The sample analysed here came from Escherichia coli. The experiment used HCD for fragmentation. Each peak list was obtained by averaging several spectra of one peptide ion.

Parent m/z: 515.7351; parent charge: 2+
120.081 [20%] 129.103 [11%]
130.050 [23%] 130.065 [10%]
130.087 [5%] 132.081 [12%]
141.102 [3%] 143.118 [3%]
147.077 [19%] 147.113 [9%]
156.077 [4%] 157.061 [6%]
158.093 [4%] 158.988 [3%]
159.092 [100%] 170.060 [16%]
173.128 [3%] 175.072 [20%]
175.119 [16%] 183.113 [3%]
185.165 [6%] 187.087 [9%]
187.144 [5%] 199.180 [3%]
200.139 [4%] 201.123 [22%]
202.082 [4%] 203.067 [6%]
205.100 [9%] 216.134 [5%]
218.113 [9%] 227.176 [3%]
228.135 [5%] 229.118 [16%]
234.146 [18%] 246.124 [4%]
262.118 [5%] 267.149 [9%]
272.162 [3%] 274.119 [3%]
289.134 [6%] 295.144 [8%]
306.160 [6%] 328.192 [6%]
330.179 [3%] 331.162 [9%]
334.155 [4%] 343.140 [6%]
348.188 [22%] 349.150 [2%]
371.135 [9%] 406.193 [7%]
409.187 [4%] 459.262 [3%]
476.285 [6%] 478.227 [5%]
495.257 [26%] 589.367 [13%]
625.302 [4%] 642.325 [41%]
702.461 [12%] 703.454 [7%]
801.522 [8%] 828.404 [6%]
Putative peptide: DSWFFNSK (firm)
Calculated monoisotopic mass: 1029.4556 Da | Share of listed intensity explained: 57% | Bond coverage: 6 of 7
Annotated peaks:
- 120.08: F immonium
- 129.10: y1-H2O
- 130.09: y1-NH3
- 147.11: y1
- 159.09: W immonium
- 175.07: a2
- 202.08: internal NS
- 203.07: b2
- 216.13: y2-H2O
- 234.15: y2
- 246.12: internal SW-CO
- 262.12: internal FN
- 267.15: internal FF-CO
- 274.12: internal SW
- 295.14: internal FF
- 306.16: internal WF-CO
- 330.18: y3-H2O
- 331.16: y3-NH3
- 334.16: internal WF
- 348.19: y3
- 349.15: internal FNS
- 371.14: b3-H2O
- 406.19: y6-NH3^2
- 409.19: internal FFN
- 478.23: y4-NH3
- 495.26: y4
- 625.30: y5-NH3
- 642.33: y5
- 828.40: y6